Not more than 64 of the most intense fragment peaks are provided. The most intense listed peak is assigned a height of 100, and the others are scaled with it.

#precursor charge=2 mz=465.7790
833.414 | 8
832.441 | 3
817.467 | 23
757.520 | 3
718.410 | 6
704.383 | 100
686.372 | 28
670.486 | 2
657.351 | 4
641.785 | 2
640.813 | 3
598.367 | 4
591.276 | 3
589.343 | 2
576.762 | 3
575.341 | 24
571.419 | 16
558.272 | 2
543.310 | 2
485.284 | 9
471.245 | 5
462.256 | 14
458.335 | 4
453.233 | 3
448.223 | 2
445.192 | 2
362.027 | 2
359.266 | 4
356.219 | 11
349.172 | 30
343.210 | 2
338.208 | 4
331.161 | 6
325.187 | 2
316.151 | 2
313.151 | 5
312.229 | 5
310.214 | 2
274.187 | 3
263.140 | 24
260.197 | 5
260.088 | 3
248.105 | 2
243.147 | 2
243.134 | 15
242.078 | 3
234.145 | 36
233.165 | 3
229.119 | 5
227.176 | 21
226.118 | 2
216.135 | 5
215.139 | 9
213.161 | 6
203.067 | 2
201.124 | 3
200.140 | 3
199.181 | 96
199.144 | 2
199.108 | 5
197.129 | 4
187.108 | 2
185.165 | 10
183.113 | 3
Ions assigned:
  234.145 y2
  349.172 y3
  462.256 y4
  575.341 y5
  704.383 y6
  817.467 y7
  227.176 b2
  356.219 b3
  216.135 y2-H2O
  331.161 y3-H2O
  686.372 y6-H2O
  338.208 b3-H2O
  199.181 a2
  201.124 int. ID-CO
  203.067 int. DS
  215.139 int. IE-CO
  229.119 int. ID
  243.134 int. IE
  316.151 int. IDS
  471.245 int. ELID
Rank 1: LIELIDSK, very strong
Matched intensity: 70% | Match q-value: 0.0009

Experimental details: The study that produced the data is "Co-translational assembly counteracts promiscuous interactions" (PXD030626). The sample is from Saccharomyces cerevisiae. Peptides were generated by digestion with trypsin. Spectrometer: Orbitrap Fusion Lumos. Fragment peaks have been charge-reduced to 1+ wherever their charge could be determined.